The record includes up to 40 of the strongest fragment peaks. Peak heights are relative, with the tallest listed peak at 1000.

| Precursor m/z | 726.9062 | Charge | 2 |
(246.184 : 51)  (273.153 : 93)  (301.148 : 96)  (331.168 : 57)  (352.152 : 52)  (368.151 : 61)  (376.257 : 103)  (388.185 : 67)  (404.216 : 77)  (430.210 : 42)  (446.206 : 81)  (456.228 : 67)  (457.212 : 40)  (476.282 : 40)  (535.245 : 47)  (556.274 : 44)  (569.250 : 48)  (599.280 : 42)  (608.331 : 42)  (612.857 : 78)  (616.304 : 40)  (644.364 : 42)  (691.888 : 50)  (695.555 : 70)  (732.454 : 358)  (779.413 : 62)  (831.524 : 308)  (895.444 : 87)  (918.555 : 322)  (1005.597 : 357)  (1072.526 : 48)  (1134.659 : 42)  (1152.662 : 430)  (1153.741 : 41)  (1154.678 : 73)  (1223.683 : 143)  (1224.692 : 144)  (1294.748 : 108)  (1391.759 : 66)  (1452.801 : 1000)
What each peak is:
  376.257 y3
  732.454 y7
  831.524 y8
  918.555 y9
  1005.597 y10
  1152.662 y11
  1223.683 y12
  1294.748 y13
  301.148 b4
  535.245 b6
  1134.659 y11-H2O
  430.210 b5-H2O
  273.153 a4
  1452.801 precursor
  1224.692 y12 M+1
Call: ASAAFSSVGSVITKK (almost certain)
Molecular formula: C64H109N17O21 | Theoretical neutral mass: 1451.7984 Da | Precursor error: -0.4 ppm | Matched intensity: 72% | Bond coverage: 8 of 14 | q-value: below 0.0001 | Protein's organism: Homo sapiens | Precursor neutral mass: 1451.798 Da | Residues whose order the peaks leave open: A1-S2, G9-I12, T13-K15

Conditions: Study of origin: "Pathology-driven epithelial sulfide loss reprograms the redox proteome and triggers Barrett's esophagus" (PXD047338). Organism of origin: Homo sapiens. Conditions of this sample: material: esophageal biopsy. Protease: trypsin. The data come from timsTOF Pro 2.